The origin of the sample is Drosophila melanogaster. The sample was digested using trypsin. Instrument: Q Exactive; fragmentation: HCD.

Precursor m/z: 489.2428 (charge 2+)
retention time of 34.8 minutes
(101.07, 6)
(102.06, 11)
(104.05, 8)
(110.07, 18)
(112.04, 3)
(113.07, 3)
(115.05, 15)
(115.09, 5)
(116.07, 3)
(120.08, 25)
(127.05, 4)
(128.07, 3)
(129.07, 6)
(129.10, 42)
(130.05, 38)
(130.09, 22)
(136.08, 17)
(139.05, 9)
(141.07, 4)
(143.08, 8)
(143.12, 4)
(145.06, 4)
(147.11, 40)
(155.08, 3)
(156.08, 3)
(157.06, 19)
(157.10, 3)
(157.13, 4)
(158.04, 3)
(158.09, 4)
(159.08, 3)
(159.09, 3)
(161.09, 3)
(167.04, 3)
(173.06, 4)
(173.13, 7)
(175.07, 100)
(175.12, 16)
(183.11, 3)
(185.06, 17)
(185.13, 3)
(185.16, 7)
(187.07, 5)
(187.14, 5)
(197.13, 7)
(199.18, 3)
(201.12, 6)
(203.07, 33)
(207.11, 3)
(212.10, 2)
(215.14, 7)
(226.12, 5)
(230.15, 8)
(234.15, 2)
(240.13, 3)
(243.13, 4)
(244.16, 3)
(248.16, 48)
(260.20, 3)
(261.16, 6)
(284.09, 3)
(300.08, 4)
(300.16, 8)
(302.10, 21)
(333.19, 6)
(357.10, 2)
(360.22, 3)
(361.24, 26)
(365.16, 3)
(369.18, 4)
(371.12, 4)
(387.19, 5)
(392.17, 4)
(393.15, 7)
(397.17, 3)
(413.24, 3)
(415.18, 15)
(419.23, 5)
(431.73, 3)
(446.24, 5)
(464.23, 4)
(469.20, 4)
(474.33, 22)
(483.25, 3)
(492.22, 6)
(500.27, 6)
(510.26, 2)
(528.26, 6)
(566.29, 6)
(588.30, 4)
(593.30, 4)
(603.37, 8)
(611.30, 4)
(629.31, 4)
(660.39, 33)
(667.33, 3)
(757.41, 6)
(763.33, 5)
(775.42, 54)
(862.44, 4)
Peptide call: DSN(deam)GELLTK (very strong, 99%)
Mods: deamidation on N3
Formula: C40H68N10O18
Monoisotopic mass: 976.4713 Da
Explained intensity: 57%
Bonds covered: 8 of 8
Neutral mass: 976.471 Da
Stretches of unproven order: none
Assignments: imm(E) = 102.06, y1-H2O = 129.10, y1-NH3 = 130.09, internal-N(deam)G-CO = 145.06, y1 = 147.11, internal-GE-CO = 159.08, internal-N(deam)G = 173.06, a2 = 175.07, b2-H2O = 185.06, internal-GE = 187.07, internal-LT-CO = 187.14, internal-LT-H2O = 197.13, b2 = 203.07, internal-LT = 215.14, y2-H2O = 230.15, internal-EL = 243.13, y2 = 248.16, internal-N(deam)GE-H2O = 284.09, b3-H2O = 300.08, internal-GEL = 300.16, internal-N(deam)GE = 302.10, b4-H2O = 357.10, y3 = 361.24, internal-GELL = 413.24, y8^2 = 431.73, y4 = 474.33, y5 = 603.37, y6 = 660.39, y7-H2O = 757.41, y7 = 775.42, y8 = 862.44